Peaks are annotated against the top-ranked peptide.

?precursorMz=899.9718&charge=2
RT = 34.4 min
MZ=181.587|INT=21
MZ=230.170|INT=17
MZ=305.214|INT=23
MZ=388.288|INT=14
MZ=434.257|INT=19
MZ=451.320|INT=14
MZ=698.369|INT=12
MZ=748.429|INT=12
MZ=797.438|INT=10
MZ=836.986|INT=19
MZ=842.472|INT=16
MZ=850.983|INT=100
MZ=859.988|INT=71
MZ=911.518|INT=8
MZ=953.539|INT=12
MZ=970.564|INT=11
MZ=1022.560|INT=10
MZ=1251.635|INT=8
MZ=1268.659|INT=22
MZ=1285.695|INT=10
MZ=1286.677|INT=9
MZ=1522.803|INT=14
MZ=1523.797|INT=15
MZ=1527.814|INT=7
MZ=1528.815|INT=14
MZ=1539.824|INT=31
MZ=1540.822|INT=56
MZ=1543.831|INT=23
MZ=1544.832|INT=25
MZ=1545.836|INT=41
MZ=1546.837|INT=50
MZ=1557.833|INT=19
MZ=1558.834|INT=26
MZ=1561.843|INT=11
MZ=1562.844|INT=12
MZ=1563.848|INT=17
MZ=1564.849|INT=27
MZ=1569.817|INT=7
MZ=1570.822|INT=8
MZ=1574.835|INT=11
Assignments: 451.320 = y_1 +K[TMTpro] | 434.257 = b_1 +[TMTpro]-E | 698.369 = b_3 +YT | 797.438 = b_4 +V | 953.539 = b_5 +R | 748.429 = y_4-H3PO4 | 1022.560 = b_6-H3PO4 | 850.983 = p-H3PO4²⁺ | 305.214 = intact tag
Rank 1: [TMTpro]-EYTVRS[Phospho]NNK[TMTpro], near certain, 99%
Modified residues: a TMTpro tag on the N-terminus, phosphorylation on S6 and a TMTpro tag on K9
Calculated mass: 1797.9272 Da
Precursor mass error: +1.0 ppm
Protein match: Zinc finger protein, putative (PF3D7_1450400, Q8IKX2)
Organism: Plasmodium falciparum
Observed mass: 1797.929 Da
Residues the ladder does not order: Y2-T3, S6-N8

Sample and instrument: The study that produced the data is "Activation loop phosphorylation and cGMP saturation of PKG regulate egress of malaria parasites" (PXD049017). Sample source (organism): Plasmodium falciparum 3D7. Sample details: strain: 3D7; material: schizonts; treatment: compound 2 for 2 h then washout for 15 min; extract: phosphopeptides (SMOAC TiO2 and Fe-NTA), high pH reversed-phase fraction; tmt mix: PKG-GFP control, pkg T695A and pkg T695E lines (rapamycin treated), 3 biological x 2 technical replicates; fraction: 4. Digest: trypsin. The fragmentation method was HCD, and the measurements were made on Orbitrap Eclipse.